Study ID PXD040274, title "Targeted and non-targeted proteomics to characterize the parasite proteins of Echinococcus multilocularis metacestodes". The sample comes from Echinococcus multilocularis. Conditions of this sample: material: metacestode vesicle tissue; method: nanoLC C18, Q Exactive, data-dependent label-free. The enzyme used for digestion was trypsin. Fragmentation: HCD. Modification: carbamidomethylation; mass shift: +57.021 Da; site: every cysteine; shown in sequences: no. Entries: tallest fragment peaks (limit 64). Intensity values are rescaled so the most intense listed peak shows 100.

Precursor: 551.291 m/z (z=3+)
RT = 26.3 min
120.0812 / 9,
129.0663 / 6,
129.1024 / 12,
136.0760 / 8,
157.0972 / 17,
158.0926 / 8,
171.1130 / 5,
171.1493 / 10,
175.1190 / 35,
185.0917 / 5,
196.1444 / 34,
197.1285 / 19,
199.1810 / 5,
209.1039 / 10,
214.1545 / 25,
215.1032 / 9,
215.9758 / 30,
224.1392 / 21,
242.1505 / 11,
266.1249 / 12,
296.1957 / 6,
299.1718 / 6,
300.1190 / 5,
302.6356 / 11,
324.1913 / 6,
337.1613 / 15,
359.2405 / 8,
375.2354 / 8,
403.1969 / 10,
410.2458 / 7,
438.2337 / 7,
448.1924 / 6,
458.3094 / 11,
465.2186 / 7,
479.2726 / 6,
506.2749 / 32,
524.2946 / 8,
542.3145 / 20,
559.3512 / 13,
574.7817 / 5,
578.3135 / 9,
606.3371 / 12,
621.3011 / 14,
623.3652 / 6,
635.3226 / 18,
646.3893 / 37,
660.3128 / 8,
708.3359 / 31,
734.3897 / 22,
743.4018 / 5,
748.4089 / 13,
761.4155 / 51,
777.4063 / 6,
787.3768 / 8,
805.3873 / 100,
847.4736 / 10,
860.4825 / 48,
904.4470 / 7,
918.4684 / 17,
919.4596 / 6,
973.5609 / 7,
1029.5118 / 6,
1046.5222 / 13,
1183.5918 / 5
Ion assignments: 175.1190 = y_1; 375.2354 = y_3; 506.2749 = y_4; 621.3011 = y_5; 708.3359 = y_6; 805.3873 = y_7; 403.1969 = y_7(2+); 918.4684 = y_8; 1046.5222 = y_9; 1183.5918 = y_10; 157.0972 = b_2; 606.3371 = b_6; 734.3897 = b_7; 847.4736 = b_8; 158.0926 = y_1-NH3; 787.3768 = y_7-H2O; 1029.5118 = y_9-NH3; 129.1024 = a_2; 299.1718 = GLQ internal; 300.1190 = PSD internal; 337.1613 = QAH internal; 465.2186 = QAHQ internal
First choice: VGLQAHQIPSDMVTR (prob. 0.99)
Formula: C70H118N22O22S | Theoretical neutral mass: 1650.8512 Da | Cleavages seen: 10 of 14 | From protein: Ankyrin: unc (EmuJ_001107000, A0A068YJ55) | Order not shown by the fragments: V1-G2, L3-A5, V13-T14
Probably mixed in: QLVDSTVALR, 2+, precursor 551.32. Ions: 242.1505 = b_2; 359.2405 = y_3; 458.3094 = y_4; 646.3893 = y_6; 761.4155 = y_7; 860.4825 = y_8; 973.5609 = y_9